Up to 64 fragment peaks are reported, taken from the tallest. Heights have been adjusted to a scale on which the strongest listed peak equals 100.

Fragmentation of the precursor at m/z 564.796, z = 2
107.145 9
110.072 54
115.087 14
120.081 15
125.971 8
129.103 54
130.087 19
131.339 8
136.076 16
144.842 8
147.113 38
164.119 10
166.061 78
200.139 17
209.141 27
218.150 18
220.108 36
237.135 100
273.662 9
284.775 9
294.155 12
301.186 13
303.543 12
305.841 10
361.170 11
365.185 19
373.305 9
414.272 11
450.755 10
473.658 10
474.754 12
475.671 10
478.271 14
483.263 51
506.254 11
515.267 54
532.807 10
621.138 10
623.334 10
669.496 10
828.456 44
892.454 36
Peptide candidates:
1. VHGNSGVLM(+15.99)AK: confident
Calculated monoisotopic mass: 1127.5757 Da
Intensity explained: 63%
Source protein: Ribosomal protein L35Ae (H312_01044, A0A059F2Y8)
Residues: 68-78
Observed mass: 1127.577 Da
Order not shown by the fragments: N4-V7
Fragment assignments: {"y1": 147.113, "y2": 218.150, "y3": 365.185, "y4": 478.271, "y9": 892.454, "y10 2+": 515.267, "b2": 237.135, "b3": 294.155, "y1-H2O": 129.103, "y1-NH3": 130.087, "y2-H2O": 200.139, "y3-CH4SO": 301.186, "y4-CH4SO": 414.272, "y9-CH4SO": 828.456, "y10-CH4SO 2+": 483.263, "y10-H2O 2+": 506.254, "a2": 209.141, "Imm-H": 110.072}

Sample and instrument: Sample from Anncaliia algerae. The sample: material: purified polar tubes from germinated spores; extract: 2.5% SDS extract. Enzyme: trypsin. Spectra from Q Exactive HF, fragmentation method HCD.